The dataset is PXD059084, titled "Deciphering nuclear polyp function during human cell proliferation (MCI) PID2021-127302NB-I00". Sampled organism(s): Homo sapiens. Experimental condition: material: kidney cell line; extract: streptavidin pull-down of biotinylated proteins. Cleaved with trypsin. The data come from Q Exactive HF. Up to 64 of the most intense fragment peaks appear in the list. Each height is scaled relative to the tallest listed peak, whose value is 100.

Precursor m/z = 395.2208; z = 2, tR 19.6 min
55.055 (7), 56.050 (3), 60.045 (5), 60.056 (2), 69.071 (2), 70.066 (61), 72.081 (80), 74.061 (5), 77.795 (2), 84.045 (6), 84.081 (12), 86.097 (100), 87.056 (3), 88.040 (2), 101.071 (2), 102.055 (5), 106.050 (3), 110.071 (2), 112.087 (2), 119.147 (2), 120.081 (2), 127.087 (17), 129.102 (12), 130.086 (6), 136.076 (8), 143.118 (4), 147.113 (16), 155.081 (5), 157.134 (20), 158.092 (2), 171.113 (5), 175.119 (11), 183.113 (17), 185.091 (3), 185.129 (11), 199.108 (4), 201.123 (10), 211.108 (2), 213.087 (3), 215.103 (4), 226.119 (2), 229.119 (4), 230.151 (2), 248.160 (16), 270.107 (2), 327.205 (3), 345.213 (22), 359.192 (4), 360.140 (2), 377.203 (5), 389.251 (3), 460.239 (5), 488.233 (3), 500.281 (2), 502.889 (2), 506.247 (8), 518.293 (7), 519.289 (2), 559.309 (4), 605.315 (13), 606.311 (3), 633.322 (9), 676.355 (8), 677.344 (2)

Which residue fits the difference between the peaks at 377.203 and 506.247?
Gap: 129.044 | Match: glutamate (E) | Residue mass: 129.043

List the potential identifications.
LAVEETK
Chance of being right: 0.99

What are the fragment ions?
* 72.081 = Imm-V
* 74.061 = Imm-T
* 84.045 = Imm-E-H2O
* 84.081 = Imm-K-NH3
* 86.097 = Imm-L/I
* 102.055 = Imm-E
* 129.102 = y1-H2O
* 130.086 = y1-NH3
* 143.118 = internal-AV-CO
* 147.113 = y1
* 157.134 = a2
* 171.113 = internal-AV
* 185.129 = b2
* 201.123 = internal-VE-CO
* 211.108 = internal-VE-H2O
* 229.119 = internal-VE
* 230.151 = y2-H2O
* 248.160 = y2
* 359.192 = y3-H2O
* 360.140 = internal-EET
* 377.203 = y3
* 488.233 = y4-H2O
* 506.247 = y4
* 605.315 = y5
* 676.355 = y6
Likely interfering peptide: GPDETLR, charge 2, m/z 394.20; its peaks: b2 155.081, y1 175.119, b3 270.107, y3 389.251, y4 518.293, y5 633.322